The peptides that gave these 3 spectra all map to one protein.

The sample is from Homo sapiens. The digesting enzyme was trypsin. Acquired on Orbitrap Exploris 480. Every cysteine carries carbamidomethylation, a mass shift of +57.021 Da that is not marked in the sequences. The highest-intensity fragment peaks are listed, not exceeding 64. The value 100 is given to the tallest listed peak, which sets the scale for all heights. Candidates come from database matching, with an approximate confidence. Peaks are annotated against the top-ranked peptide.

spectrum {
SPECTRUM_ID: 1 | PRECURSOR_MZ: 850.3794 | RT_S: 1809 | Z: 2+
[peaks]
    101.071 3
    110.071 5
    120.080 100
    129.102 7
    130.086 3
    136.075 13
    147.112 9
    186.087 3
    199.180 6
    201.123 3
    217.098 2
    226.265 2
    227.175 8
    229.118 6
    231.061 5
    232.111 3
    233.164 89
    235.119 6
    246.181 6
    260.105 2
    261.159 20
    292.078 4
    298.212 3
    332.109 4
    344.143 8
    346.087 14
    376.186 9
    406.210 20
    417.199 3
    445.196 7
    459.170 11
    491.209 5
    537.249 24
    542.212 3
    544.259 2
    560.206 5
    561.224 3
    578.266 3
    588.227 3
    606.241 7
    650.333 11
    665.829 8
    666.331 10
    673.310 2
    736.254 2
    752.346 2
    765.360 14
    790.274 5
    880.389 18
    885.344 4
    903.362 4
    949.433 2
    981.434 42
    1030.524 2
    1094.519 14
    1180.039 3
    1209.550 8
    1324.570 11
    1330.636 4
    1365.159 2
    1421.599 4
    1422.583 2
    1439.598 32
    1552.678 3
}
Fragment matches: 120.080 (immonium F), 129.102 (y1-H2O), 130.086 (y1-NH3), 147.112 (y1), 201.123 (int. LD-CO), 229.118 (int. LD), 231.061 (int. DD), 232.111 (int. CV-CO), 233.164 (a2), 246.181 (y2), 260.105 (int. CV), 261.159 (b2), 292.078 (int. MC), 332.109 (int. TDD), 344.143 (int. LDD), 346.087 (int. DDD), 376.186 (b3), 406.210 (y3), 459.170 (int. LDDD), 491.209 (b4), 537.249 (y4), 588.227 (b5-H2O), 606.241 (b5), 650.333 (y5), 765.360 (y6), 880.389 (y7), 981.434 (y8), 1094.519 (y9), 1209.550 (y10), 1324.570 (y11), 1421.599 (y12-H2O), 1422.583 (y12-NH3), 1439.598 (y12), 1552.678 (y13)
ID: FLDDDLTDDIMCVK (confident)

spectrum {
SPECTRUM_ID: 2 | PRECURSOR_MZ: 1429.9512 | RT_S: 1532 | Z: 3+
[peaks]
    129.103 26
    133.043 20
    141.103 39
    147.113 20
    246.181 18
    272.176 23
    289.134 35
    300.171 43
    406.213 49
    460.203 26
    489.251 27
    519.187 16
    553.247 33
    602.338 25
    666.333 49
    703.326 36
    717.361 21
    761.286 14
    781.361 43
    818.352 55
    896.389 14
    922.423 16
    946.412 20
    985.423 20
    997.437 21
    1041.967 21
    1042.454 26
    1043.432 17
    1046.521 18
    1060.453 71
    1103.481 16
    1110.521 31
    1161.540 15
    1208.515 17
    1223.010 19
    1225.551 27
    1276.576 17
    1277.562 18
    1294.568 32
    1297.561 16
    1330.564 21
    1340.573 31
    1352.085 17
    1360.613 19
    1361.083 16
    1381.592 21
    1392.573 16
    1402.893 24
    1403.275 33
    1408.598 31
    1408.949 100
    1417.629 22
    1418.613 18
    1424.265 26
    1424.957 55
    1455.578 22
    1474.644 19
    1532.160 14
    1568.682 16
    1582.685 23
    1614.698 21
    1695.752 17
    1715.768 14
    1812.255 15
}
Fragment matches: 129.103 (y1-H2O), 133.043 (immonium C(cam)), 147.113 (y1), 246.181 (y2), 272.176 (a2), 289.134 (int. CK), 300.171 (b2), 406.213 (y3), 460.203 (b3), 489.251 (y4-CH4SO), 519.187 (int. CKDD), 553.247 (y4), 602.338 (y5-CH4SO), 666.333 (y5), 703.326 (b5), 717.361 (y6-CH4SO), 781.361 (y6), 818.352 (b6), 896.389 (y7), 922.423 (y15²⁺), 946.412 (b7), 985.423 (b16²⁺), 997.437 (y8), 1041.967 (b17²⁺), 1042.454 (b8-H2O), 1043.432 (b8-NH3), 1046.521 (y9-CH4SO), 1060.453 (b8), 1103.481 (y18²⁺), 1110.521 (y9), 1208.515 (y10-NH3), 1223.010 (b20²⁺), 1225.551 (y10), 1276.576 (y11-CH4SO), 1294.568 (b10), 1340.573 (y11), 1352.085 (b22-NH3²⁺), 1381.592 (b11), 1424.265 (precursor-NH3³⁺), 1474.644 (b24²⁺), 1532.160 (b25²⁺), 1568.682 (y13), 1582.685 (b13), 1614.698 (y27²⁺), 1695.752 (b14), 1715.768 (y14)
ID: IWCKDDQNPHSSNICNISCDKFLDDDLTDDIM[+15.9949]CVK (confident)

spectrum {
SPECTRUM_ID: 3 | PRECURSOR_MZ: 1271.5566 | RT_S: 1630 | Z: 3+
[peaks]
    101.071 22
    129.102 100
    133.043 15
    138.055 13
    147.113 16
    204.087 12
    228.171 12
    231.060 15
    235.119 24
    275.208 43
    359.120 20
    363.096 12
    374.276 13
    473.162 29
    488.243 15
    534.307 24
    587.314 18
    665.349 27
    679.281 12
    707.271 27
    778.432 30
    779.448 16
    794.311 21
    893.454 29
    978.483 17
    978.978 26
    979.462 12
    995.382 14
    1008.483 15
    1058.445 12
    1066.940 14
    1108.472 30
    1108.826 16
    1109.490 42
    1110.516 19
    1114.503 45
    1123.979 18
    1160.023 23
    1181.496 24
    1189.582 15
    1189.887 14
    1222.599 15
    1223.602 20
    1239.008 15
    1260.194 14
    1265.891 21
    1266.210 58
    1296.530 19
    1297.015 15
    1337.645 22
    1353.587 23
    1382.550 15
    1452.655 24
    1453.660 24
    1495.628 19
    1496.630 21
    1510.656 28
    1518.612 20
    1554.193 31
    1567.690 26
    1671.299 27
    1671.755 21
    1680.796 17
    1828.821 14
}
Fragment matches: 101.071 (immonium Q), 129.102 (y1-H2O), 133.043 (immonium C(cam)), 147.113 (y1), 231.060 (b2), 275.208 (y2), 359.120 (b3), 363.096 (int. SCD), 374.276 (y3), 473.162 (b4), 534.307 (y4), 665.349 (y5), 679.281 (a6), 707.271 (b6), 778.432 (y6), 794.311 (b7), 893.454 (y7), 978.483 (y16²⁺), 978.978 (y16²⁺ 13C), 995.382 (b9), 1008.483 (y8), 1058.445 (b18-NH3²⁺), 1066.940 (b18²⁺), 1108.472 (b10), 1222.599 (y10), 1223.602 (y10 13C), 1265.891 (precursor-NH3³⁺), 1337.645 (y11), 1382.550 (b12), 1452.655 (y12), 1453.660 (y12 13C), 1495.628 (b13), 1496.630 (b13 13C), 1567.690 (y13), 1680.796 (y14)
ID: DDQNPHSSNICNISCDKFLDDDLTDDIMCVKK (confident)

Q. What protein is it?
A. Alpha-lactalbumin (LALBA, P00711, Bos taurus).

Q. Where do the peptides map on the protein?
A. IWCKDDQNPHSSNICNISCDKFLDDDLTDDIMCVK (78-112), DDQNPHSSNICNISCDKFLDDDLTDDIMCVKK (82-113), FLDDDLTDDIMCVK (99-112).

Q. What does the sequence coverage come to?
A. 36 of 142 residues, which is 25%.